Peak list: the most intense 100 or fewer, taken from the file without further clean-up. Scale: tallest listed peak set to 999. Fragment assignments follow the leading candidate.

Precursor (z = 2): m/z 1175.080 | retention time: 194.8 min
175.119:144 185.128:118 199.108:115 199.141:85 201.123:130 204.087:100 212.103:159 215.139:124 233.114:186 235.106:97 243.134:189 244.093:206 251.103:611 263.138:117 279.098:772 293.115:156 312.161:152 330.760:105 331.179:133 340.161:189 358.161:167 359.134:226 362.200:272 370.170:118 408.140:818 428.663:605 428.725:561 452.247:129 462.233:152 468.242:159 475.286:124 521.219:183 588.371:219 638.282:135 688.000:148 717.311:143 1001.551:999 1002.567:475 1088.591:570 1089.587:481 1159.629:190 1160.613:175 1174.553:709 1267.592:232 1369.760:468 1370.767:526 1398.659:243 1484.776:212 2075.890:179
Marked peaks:
internal LA 185.128
internal PT 199.108
y(2)-NH3 201.123
internal TL 215.139
internal EI 243.134
internal QN[Deamidated] 244.093
a(2) 251.103
b(2) 279.098
internal YE 293.115
y(4) 362.200
b(3) 408.140
y(5) 475.286
b(4) 521.219
y(6) 588.371
y(10) 1001.551
y(11) 1088.591
y(11) M+1 1089.587
y(12) 1159.629
y(14) 1369.760
y(14) M+1 1370.767
y(15) 1484.776
Best candidate: DYEIESQN[Deamidated]PLASPTNTLLGSAK (85%); DYEIESQ[Deamidated]NPLASPTNTLLGSAK (10%); DYEIESQNPLASPTNTLLGSAK isolated at M+1 (5%)
PTMs: deamidation on N8
Formula: C101H161N25O39
Theoretical neutral mass: 2348.1384 Da
Intensity explained: 55%
Species: Homo sapiens
Observed mass: 2348.145 Da
Residues whose order the peaks leave open: D1-Y2, E5-Q7, P9-L10, P13-T16, G19-K22

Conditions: Sampled organism(s): Homo sapiens. Conditions of this sample: material: eutopic endometrial stromal cells; method: SILAC spike-in standard, Q Exactive LC-MS/MS. Digested with trypsin. Which fragmentation method? HCD.